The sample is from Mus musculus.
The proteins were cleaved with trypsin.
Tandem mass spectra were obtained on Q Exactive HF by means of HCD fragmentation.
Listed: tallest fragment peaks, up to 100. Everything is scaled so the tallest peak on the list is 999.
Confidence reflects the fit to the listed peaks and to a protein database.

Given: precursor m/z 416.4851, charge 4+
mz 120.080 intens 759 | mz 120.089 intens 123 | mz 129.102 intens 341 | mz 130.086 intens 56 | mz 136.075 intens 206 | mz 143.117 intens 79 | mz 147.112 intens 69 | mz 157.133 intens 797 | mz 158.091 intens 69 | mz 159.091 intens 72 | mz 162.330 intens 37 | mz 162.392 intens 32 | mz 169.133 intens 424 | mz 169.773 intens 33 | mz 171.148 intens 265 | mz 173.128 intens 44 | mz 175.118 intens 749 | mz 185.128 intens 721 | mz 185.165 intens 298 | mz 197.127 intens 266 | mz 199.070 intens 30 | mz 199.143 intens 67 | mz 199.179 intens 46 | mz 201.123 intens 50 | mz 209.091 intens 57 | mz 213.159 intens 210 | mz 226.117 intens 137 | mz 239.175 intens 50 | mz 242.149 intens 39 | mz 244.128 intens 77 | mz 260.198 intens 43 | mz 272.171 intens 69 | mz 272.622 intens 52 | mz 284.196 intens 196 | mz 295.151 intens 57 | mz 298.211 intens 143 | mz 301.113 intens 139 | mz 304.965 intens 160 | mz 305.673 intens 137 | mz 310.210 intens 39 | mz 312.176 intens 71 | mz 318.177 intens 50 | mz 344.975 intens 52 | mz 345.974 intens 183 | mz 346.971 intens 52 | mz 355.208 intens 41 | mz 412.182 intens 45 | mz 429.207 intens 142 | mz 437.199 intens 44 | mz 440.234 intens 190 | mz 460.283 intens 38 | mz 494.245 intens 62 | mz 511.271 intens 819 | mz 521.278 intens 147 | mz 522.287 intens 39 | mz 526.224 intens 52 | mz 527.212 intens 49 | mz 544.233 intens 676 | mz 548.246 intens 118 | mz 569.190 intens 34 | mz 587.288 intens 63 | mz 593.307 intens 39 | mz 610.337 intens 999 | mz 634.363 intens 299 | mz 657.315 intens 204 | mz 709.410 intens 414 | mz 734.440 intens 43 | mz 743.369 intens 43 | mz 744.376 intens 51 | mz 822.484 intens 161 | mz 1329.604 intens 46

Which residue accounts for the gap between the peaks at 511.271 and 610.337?
Gap: 99.066 | Match: valine (V) | Residue mass: 99.068

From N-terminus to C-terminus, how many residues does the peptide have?
Number of residues: 15.

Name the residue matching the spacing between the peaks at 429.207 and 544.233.
The residue matching the gap of 115.026 is aspartate (D), residue mass 115.027.

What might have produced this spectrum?
DKGQDLLALVVAQHR
Probability: 0.98

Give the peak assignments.
ion	m/z
int LA-CO	157.133
y1-NH3	158.091
int VV-CO	171.148
y1	175.118
int LA	185.128
int LV-CO	185.165
int VV	199.143
int LV	213.159
b2-H2O	226.117
b2	244.128
b5^2	272.622
int ALV	284.196
y2-NH3	295.151
int LLA	298.211
int GQD	301.113
y5^2	305.673
y2	312.176
y6^2	355.208
b4-NH3	412.182
b4	429.207
y3	440.234
y4-NH3	494.245
y4	511.271
b5-H2O	526.224
b5-NH3	527.212
b5	544.233
y5-NH3	593.307
y5	610.337
b6	657.315
y6	709.410
y7	822.484

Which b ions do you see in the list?
b2, b4, b5 and b6.

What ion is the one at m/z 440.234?
m/z 440.234 = y3; the last 3 residues (QHR), charge 1+.